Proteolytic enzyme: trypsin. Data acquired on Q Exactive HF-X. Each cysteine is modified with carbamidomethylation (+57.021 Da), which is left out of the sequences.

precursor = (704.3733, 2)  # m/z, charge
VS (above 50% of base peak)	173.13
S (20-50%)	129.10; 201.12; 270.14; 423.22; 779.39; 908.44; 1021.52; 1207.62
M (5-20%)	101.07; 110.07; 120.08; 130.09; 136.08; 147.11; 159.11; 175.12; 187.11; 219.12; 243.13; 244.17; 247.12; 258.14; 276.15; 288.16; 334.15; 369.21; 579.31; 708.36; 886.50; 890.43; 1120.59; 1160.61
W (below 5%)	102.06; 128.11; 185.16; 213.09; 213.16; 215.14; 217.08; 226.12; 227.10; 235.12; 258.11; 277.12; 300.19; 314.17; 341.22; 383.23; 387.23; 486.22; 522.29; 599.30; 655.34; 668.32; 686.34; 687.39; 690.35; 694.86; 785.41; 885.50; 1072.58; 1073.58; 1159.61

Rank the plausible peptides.
TVSVLEAEGVFEK
Reliability: confident
Also possible: none close

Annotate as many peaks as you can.
102.06 is imm. E; 120.08 is imm. F; 129.10 is y1-H2O; 130.09 is y1-NH3; 147.11 is y1; 159.11 is int. VS-CO; 173.13 is a2; 185.16 is int. VL-CO; 187.11 is int. VS; 201.12 is b2; 213.16 is int. VL; 215.14 is int. LE-CO; 243.13 is int. LE; 258.11 is int. AEG; 258.14 is y2-H2O; 270.14 is b3-H2O; 276.15 is y2; 277.12 is int. FE; 288.16 is b3; 300.19 is int. SVL; 314.17 is int. LEA; 369.21 is b4-H2O; 387.23 is b4; 423.22 is y3; 522.29 is y4; 579.31 is y5; 690.35 is y6-H2O; 708.36 is y6; 779.39 is y7; 890.43 is y8-H2O; 908.44 is y8; 1021.52 is y9; 1120.59 is y10; 1207.62 is y11

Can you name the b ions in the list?
b2, b3 and b4.

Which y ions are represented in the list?
y1, y2, y3, y4, y5, y6, y7, y8, y9, y10 and y11.